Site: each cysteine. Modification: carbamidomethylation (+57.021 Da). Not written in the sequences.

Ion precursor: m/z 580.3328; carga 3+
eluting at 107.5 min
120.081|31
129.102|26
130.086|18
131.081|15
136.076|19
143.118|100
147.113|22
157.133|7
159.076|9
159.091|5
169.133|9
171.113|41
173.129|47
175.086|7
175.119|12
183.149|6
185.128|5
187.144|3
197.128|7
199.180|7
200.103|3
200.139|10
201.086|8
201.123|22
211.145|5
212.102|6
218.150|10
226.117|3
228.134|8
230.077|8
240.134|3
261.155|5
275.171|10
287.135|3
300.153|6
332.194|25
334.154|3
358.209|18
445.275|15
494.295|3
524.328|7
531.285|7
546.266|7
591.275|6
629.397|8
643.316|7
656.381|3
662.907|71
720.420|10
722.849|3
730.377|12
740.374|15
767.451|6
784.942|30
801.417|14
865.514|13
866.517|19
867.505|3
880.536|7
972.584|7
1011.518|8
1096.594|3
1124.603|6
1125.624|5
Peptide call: AVEN[Deamidated]PVRPFVAILGGAK, probability 99%
Molecular formula: C80H131N21O22 | Monoisotopic mass: 1737.9778 Da | Precursor error: -0.7 ppm | Intensity explained: 60% | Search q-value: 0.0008 | Measured neutral mass: 1737.977 Da | Order taken from the database: A1-V2, P5-R7, P8-F9, A11-I12
Assignments:
120.081|31 = immonium F
129.102|26 = y1-18
130.086|18 = y1-17
131.081|15 = none
136.076|19 = none
143.118|100 = a2
147.113|22 = y1
157.133|7 = internal AI-28
159.076|9 = none
159.091|5 = none
169.133|9 = internal PV-28
171.113|41 = b2
173.129|47 = none
175.086|7 = none
175.119|12 = none
183.149|6 = none
185.128|5 = internal AI
187.144|3 = none
197.128|7 = internal PV
199.180|7 = none
200.103|3 = none
200.139|10 = y2-18
201.086|8 = none
201.123|22 = y2-17
211.145|5 = none
212.102|6 = none
218.150|10 = y2
226.117|3 = none
228.134|8 = internal LGG
230.077|8 = none
240.134|3 = none
261.155|5 = none
275.171|10 = y3
287.135|3 = none
300.153|6 = b3
332.194|25 = y4
334.154|3 = none
358.209|18 = none
445.275|15 = y5
494.295|3 = none
524.328|7 = none
531.285|7 = none
546.266|7 = none
591.275|6 = none
629.397|8 = y7
643.316|7 = none
656.381|3 = none
662.907|71 = y13^2
720.420|10 = y14^2
722.849|3 = none
730.377|12 = none
740.374|15 = none
767.451|6 = none
784.942|30 = y15^2
801.417|14 = none
865.514|13 = none
866.517|19 = none
867.505|3 = none
880.536|7 = none
972.584|7 = y10
1011.518|8 = b9
1096.594|3 = none
1124.603|6 = none
1125.624|5 = none

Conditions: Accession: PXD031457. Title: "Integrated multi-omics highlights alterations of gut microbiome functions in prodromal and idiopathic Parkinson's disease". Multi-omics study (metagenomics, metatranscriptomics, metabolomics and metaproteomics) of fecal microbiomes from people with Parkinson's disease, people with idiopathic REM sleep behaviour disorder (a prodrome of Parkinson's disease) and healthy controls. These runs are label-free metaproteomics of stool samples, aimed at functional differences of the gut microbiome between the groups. Experimental condition: organism: human gut metagenome; material: feces. Digestion: trypsin. Analysis was carried out on Q Exactive HF.